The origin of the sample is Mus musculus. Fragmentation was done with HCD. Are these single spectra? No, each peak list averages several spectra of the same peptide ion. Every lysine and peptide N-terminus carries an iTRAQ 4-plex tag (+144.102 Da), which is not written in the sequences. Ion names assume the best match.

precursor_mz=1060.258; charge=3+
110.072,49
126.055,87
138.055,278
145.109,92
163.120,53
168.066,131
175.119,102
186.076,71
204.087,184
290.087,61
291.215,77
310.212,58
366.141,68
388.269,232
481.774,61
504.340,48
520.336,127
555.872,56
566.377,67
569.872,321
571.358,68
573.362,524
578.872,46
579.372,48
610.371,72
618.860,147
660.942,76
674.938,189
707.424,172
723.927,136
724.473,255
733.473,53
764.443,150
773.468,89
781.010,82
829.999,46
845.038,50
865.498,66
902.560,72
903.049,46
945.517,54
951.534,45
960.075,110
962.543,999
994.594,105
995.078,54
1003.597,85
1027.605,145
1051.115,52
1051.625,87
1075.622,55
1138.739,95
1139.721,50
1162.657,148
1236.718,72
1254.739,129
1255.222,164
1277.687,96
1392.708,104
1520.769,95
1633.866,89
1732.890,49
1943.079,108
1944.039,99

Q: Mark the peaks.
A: 145.11 [cleaved tag], 175.12 [y1], 310.21 [internal VPI], 481.77 [y9 2+], 504.34 [b2], 520.34 [b6-H3PO4 2+], 566.38 [internal PPKV], 569.87 [b7-H3PO4 2+], 573.36 [b3-H3PO4], 610.37 [y5], 618.86 [b7 2+], 674.94 [b9-H3PO4 2+], 707.42 [y6], 723.93 [b9 2+], 724.47 [b10-H3PO4 2+], 764.44 [y7], 773.47 [b10 2+], 781.01 [b11-H3PO4 2+], 830.00 [b11 2+], 845.04 [b12-H3PO4 2+], 865.50 [y8], 902.56 [b13-H3PO4 2+], 903.05 [b13-H3PO4 2+ isotope], 945.52 [y9-NH3], 951.53 [b13 2+], 960.08 [b14-H3PO4 2+], 962.54 [y9], 1003.60 [b15-H3PO4 2+], 1027.61 [precursor-H3PO4 3+], 1075.62 [y10], 1138.74 [b7-H3PO4], 1162.66 [y11], 1236.72 [b7], 1254.74 [y22 2+], 1255.22 [y22 2+ isotope], 1277.69 [y12], 1392.71 [y13], 1520.77 [y14], 1633.87 [y15], 1732.89 [y16], 1943.08 [y18]

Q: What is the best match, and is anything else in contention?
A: SKS(+79.97)PPKVPIVIQDDSLPTGPPPQIR
Est. probability: 95%

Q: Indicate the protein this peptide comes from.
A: SUZ RNA-binding domain-containing (Szrd1, Q6NXN1), residues 37 to 61.

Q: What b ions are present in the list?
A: b2, b7, b9, b10, b11 and b13.

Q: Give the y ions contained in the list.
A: y1, y5, y6, y7, y8, y9, y10, y11, y12, y13, y14, y15, y16, y18 and y22.

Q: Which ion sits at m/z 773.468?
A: m/z 773.468 represents b10 2+, namely the first 10 residues (SKSPPKVPIV), charge 2+.